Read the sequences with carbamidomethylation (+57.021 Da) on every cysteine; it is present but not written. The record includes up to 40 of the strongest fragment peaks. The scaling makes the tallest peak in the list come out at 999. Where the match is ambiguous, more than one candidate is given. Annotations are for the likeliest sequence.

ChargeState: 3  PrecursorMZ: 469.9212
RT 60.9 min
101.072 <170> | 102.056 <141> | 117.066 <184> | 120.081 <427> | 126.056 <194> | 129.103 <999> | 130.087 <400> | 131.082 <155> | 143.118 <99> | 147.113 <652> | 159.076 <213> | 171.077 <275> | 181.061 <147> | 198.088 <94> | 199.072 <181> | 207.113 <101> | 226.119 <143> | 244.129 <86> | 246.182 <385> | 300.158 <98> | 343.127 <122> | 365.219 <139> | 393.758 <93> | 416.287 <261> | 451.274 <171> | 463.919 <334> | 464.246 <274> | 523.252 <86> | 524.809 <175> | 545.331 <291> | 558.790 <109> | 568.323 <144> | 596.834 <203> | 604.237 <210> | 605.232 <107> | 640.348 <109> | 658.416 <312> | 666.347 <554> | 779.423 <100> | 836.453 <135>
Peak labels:
a1	101.072
imm E	102.056
imm F	120.081
y1-H2O	129.103
y1-NH3	130.087
y1	147.113
b2-H2O	198.088
b2-NH3	199.072
internal-DK	244.129
y2	246.182
internal-EAV	300.158
b4-NH3	343.127
y7²⁺	393.758
y4	416.287
y8²⁺	451.274
precursor-H2O³⁺	463.919
precursor-NH3³⁺	464.246
b10-H2O²⁺	523.252
y9²⁺	524.809
y5	545.331
y10²⁺	568.323
y11²⁺	596.834
b6-H2O	604.237
y12²⁺	640.348
y6	658.416
Interpretation: QSGSFDKLEAVVK
Assignment confidence: 99%
Next best: -
Explained intensity: 71% | Cleavages seen: 11 of 12 | From protein: Replication factor C subunit 4 (RFC4, P35249) | Measured neutral mass: 1406.742 Da | Residues the ladder does not order: A10-V11

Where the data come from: Sample source (organism): Homo sapiens. Recorded for this sample: method: label-free. Fragmentation by HCD.